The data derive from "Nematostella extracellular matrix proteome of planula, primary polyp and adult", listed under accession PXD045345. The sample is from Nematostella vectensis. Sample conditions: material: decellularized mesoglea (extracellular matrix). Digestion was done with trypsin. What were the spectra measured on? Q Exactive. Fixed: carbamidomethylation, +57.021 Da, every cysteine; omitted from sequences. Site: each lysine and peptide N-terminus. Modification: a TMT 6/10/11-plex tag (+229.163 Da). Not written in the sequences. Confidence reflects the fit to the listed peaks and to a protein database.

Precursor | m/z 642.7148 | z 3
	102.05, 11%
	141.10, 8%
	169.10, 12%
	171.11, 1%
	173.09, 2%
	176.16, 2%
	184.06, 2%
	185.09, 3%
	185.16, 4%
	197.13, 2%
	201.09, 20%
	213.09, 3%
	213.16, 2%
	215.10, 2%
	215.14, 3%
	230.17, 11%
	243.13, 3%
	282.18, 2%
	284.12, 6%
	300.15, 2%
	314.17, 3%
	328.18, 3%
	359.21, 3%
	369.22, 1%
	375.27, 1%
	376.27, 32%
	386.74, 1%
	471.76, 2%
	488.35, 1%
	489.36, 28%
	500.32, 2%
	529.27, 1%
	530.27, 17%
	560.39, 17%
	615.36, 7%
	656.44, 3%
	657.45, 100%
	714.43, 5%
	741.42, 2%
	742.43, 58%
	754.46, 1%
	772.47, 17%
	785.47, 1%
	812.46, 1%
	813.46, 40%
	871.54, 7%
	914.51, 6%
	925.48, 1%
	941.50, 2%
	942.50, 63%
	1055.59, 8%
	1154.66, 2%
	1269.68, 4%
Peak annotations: y(4) 657.45 | b(7) 942.50 | b(5) 742.43 | b(6) 813.46 | y(1) 376.27 | y(2) 489.36 | int AE 201.09 | y(3) 560.39 | y(5) 772.47 | b(3) 530.27 | int PA 169.10 | imm E 102.05 | whole tag 230.17 | int PA-CO 141.10 | b(8) 1055.59 | y(6) 871.54 | a(7) 914.51 | int DPA 284.12 | a(5) 714.43 | b(10) 1269.68 | int LV-CO 185.16 | int IVD 328.18 | int DP 213.09 | int EI-CO 215.14 | b(1) 359.21 | int DP-CO 185.09 | int AEI 314.17 | int EI 243.13 | int LV 213.16 | int VAE 300.15 | b(9) 1154.66 | int AE-CO 173.09 | int PAL 282.18 | int VD 215.10 | int VA 171.11 | a(6) 785.47 | y(5)++ 386.74 | y(5)-H2O 754.46 | b(7)-NH3 925.48
Hits:
1. EGNLVAEIVDPALK [firm]
Modified residues: only the fixed ones; Elemental formula: C81[13C]8H150N18[15N]2O26; Calculated mass: 1925.1239 Da; Error: -0.7 ppm; Intensity explained: 94%; Bonds covered: 11 of 13; Neutral mass: 1925.123 Da; Residues the ladder does not order: G2-N3, L4-V5